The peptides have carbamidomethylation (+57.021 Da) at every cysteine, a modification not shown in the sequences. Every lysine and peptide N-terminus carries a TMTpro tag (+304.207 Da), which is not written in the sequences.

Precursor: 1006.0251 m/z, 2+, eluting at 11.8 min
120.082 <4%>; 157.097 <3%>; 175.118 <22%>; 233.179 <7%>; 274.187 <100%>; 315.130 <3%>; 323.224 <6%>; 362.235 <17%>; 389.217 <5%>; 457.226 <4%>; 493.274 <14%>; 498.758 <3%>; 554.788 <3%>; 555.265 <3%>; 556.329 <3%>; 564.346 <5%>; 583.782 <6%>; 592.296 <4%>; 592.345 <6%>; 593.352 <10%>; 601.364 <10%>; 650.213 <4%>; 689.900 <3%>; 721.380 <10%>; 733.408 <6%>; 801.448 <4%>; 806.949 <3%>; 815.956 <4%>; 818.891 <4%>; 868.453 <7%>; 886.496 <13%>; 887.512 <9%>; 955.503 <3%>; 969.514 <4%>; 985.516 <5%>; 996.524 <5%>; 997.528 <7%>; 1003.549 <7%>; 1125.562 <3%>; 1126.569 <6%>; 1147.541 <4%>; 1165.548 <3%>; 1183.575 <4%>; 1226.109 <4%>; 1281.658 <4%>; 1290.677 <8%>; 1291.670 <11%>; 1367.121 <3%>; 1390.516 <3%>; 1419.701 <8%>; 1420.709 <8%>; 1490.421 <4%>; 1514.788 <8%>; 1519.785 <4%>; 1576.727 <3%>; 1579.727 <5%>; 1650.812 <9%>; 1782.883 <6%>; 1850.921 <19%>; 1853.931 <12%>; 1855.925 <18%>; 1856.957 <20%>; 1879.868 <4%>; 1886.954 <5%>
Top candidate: GMVEFQEGVELVDVR
Estimated confidence: 99%
Modifications: only the fixed ones | Molecular formula: C82[13C]7H144N20[15N]2O28S | Calculated mass: 2010.0417 Da | Error: -3.0 ppm | Backbone bonds with an ion: 12 of 14 | Neutral mass: 2010.036 Da
Assignments:
120.082: imm(F)
157.097: int(GV)
175.118: y1
274.187: y2
315.130: int(QEG)
362.235: b1
389.217: y3
457.226: int(ELVD)
493.274: b2
564.346: a3
592.345: b3
601.364: y5
721.380: b4
868.453: b5
886.496: y8
996.524: b6
997.528: p-NH3^2
1125.562: b7
1126.569: y10-NH3
1165.548: b8-NH3
1281.658: b9
1290.677: y11
1291.670: y11 iso1
1419.701: y12
1420.709: y12 iso1

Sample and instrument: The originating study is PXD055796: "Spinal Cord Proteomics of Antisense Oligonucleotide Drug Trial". Source organism: Homo sapiens. The sample: run type: fraction series; material: spinal cord tissue; extract: high-pH reversed-phase peptide fraction; fraction: 55. Digestion enzyme: trypsin. Instrument used: Orbitrap Astral. Fragmentation used: HCD.